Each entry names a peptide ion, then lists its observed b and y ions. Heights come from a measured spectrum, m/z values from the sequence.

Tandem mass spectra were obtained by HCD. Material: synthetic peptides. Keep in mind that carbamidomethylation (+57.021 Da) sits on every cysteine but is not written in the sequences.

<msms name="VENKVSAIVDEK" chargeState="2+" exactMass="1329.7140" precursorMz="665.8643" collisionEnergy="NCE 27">
<mz>147.113 229.118 276.155 343.161 391.182 471.256 490.251 494.787 528.290 551.809 570.325 603.335 616.330 657.357 674.372 728.394 761.404 841.478 860.472 940.546 988.567 1055.573 1102.610 1184.616 1231.653</mz>
<height>22.0 43.0 61.0 19.0 30.0 24.0 25.0 8.0 4.0 98.0 43.0 10.0 28.0 52.0 19.0 8.0 100.0 15.0 89.0 6.0 18.0 32.0 24.0 6.0 2.0</height>
<ann>"y1" "b2" "y2" "b3" "y3" "b4" "y4" "y9^2+" "b10^2+" "y10^2+" "b5" "y5" "y11^2+" "b6" "y6" "b7" "y7" "b8" "y8" "b9" "y9" "b10" "y10" "b11" "y11"</ann>
</msms>

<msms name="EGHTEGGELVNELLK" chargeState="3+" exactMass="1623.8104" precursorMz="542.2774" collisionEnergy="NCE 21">
<mz>147.113 187.071 260.197 308.687 334.635 358.221 373.281 399.157 414.763 425.178 455.699 479.284 502.324 505.233 554.221 562.254 611.242 616.366 626.776 668.263 683.318 715.435 739.860 797.306 828.519 910.390 957.562 1009.458</mz>
<height>15.0 3.0 10.0 5.0 2.0 25.0 4.0 33.0 38.0 1.0 51.0 2.0 8.0 20.0 3.0 3.0 3.0 100.0 11.0 8.0 9.0 91.0 5.0 75.0 23.0 38.0 1.0 2.0</height>
<ann>"y1" "b2" "y2" "y5^2+" "b7^2+" "y6^2+" "y3" "b8^2+" "y7^2+" "b4" "b9^2+" "y8^2+" "y4" "b10^2+" "b5" "b11^2+" "b6" "y5" "b12^2+" "b7" "b13^2+" "y6" "b14^2+" "b8" "y7" "b9" "y8" "b10"</ann>
</msms>

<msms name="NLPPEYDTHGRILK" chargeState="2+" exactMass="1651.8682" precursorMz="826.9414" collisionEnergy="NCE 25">
<mz>228.134 325.187 664.852 713.378 753.889 769.920 824.510 1328.696 1425.749</mz>
<height>3.0 3.0 1.0 100.0 3.0 2.0 2.0 4.0 6.0</height>
<ann>"b2" "b3" "y11^2+" "y12^2+" "b13^2+" "y13^2+" "y7" "y11" "y12"</ann>
</msms>

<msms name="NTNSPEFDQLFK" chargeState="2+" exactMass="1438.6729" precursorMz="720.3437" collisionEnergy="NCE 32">
<mz>147.113 216.098 294.181 330.141 407.265 417.173 512.261 535.324 555.777 650.351 797.419 926.462 1023.515 1110.547 1224.589</mz>
<height>15.0 63.0 23.0 11.0 10.0 16.0 28.0 17.0 4.0 15.0 26.0 13.0 100.0 32.0 23.0</height>
<ann>"y1" "b2" "y2" "b3" "y3" "b4" "y8^2+" "y4" "y9^2+" "y5" "y6" "y7" "y8" "y9" "y10"</ann>
</msms>

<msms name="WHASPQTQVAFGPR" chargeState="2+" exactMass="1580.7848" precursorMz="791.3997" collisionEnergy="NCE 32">
<mz>324.146 329.193 395.183 476.262 482.215 547.299 550.796 698.360 875.473 1100.585 1187.617 1258.654</mz>
<height>91.0 5.0 42.0 4.0 15.0 5.0 6.0 26.0 6.0 86.0 60.0 100.0</height>
<ann>"b2" "y3" "b3" "y4" "b4" "y5" "y10^2+" "y13^2+" "y8" "y10" "y11" "y12"</ann>
</msms>

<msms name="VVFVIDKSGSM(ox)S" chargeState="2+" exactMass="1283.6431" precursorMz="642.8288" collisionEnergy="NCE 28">
<mz>199.144 253.085 340.117 346.213 397.139 420.692 445.281 470.226 484.171 543.760 558.365 612.266 727.293 840.377 888.519 939.445 1032.572 1086.514 1185.582</mz>
<height>70.0 5.0 2.0 67.0 2.0 4.0 20.0 1.0 7.0 8.0 3.0 11.0 44.0 100.0 1.0 38.0 2.0 58.0 2.0</height>
<ann>"b2" "y2" "y3" "b3" "y4" "y8^2+" "b4" "y9^2+" "y5" "y10^2+" "b5" "y6" "y7" "y8" "b8" "y9" "b10" "y10" "y11"</ann>
</msms>

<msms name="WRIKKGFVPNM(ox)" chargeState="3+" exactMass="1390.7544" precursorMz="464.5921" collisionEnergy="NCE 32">
<mz>166.053 280.096 343.188 356.734 377.149 385.245 456.272 458.779 508.314 556.840 584.367 613.861 712.462 769.483 916.552 1015.620</mz>
<height>37.0 6.0 7.0 10.0 9.0 4.0 2.0 15.0 100.0 11.0 16.0 19.0 8.0 2.0 7.0 11.0</height>
<ann>"y1" "y2" "b2" "b5^2+" "y3" "b6^2+" "b3" "b7^2+" "b8^2+" "b9^2+" "b4" "b10^2+" "b5" "b6" "b7" "b8"</ann>
</msms>

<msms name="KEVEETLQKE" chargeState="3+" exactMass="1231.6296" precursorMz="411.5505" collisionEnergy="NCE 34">
<mz>148.060 202.611 258.145 259.153 276.155 309.676 357.213 358.677 404.214 486.256 517.298 543.295 615.298 618.346 716.346 747.388</mz>
<height>57.5 2.1 34.1 14.9 100.0 4.3 55.3 4.3 53.2 51.1 40.4 4.3 31.9 17.0 19.2 2.1</height>
<ann>"y1" "y3^2+" "b2" "y4^2+" "y2" "y5^2+" "b3" "b6^2+" "y3" "b4" "y4" "b9^2+" "b5" "y5" "b6" "y6"</ann>
</msms>

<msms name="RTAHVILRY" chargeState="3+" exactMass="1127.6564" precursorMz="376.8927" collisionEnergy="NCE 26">
<mz>233.630 282.679 283.164 329.193 332.213 338.182 339.706 400.742 451.266 466.252 564.350 663.419</mz>
<height>60.0 2.0 18.0 34.0 4.0 3.0 3.0 4.0 48.0 100.0 98.0 38.0</height>
<ann>"b4^2+" "y4^2+" "b5^2+" "b3" "y5^2+" "y2" "b6^2+" "y6^2+" "y3" "b4" "y4" "y5"</ann>
</msms>

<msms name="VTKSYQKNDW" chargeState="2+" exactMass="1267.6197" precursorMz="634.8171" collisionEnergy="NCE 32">
<mz>201.123 205.097 320.124 329.218 416.250 434.167 475.259 532.772 534.759 562.262 579.314 585.283 690.321 707.372 835.467 853.384 940.416 949.510 1064.537 1068.511 1169.559</mz>
<height>34.0 28.0 31.0 12.0 18.0 7.0 5.0 36.0 88.0 64.0 4.0 67.0 30.0 12.0 10.0 33.0 100.0 6.0 18.0 60.0 15.0</height>
<ann>"b2" "y1" "y2" "b3" "b4" "y3" "b8^2+" "b9^2+" "y8^2+" "y4" "b5" "y9^2+" "y5" "b6" "b7" "y6" "y7" "b8" "b9" "y8" "y9"</ann>
</msms>